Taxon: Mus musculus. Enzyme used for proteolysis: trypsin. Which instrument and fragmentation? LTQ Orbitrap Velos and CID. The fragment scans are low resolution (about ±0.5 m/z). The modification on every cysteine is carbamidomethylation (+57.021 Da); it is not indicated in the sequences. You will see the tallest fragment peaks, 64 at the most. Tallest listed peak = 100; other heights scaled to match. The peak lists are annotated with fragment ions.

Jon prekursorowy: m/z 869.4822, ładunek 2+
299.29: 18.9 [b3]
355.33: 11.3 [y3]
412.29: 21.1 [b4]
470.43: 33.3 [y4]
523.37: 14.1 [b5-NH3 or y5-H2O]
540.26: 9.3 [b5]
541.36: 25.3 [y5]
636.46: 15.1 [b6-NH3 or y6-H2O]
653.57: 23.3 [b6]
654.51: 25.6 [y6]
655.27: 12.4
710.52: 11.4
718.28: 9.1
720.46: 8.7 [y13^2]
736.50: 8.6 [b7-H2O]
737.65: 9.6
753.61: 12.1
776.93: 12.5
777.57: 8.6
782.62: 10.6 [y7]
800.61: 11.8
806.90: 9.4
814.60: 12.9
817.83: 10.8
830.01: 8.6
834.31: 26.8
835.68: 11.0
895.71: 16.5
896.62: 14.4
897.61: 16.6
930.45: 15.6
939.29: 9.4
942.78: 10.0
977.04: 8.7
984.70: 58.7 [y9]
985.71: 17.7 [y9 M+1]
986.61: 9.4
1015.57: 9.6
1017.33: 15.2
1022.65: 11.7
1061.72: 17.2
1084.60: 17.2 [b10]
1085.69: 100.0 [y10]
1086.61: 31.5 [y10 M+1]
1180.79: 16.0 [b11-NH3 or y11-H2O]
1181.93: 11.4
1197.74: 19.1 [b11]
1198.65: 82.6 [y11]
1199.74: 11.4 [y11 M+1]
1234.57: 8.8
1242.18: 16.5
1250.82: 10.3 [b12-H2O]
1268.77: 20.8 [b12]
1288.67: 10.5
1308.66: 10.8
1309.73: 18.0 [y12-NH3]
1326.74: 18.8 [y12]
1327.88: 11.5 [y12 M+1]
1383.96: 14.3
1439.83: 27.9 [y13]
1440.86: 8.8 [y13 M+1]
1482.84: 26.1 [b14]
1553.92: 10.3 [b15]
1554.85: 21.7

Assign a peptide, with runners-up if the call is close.
NALLQLTDSQIADVAR(+10.01)
ID confidence: 99%

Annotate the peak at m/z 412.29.
It is b4 at m/z 412.29: the first 4 residues (NALL), charge 1+.

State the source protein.
U5 small nuclear ribonucleoprotein 200 kDa helicase (Snrnp200, Q6P4T2), residues 1994 to 2009.

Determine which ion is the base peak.
The peak at m/z 1085.69 is assigned to y10, which represents the last 10 residues (TDSQIADVAR), charge 1+.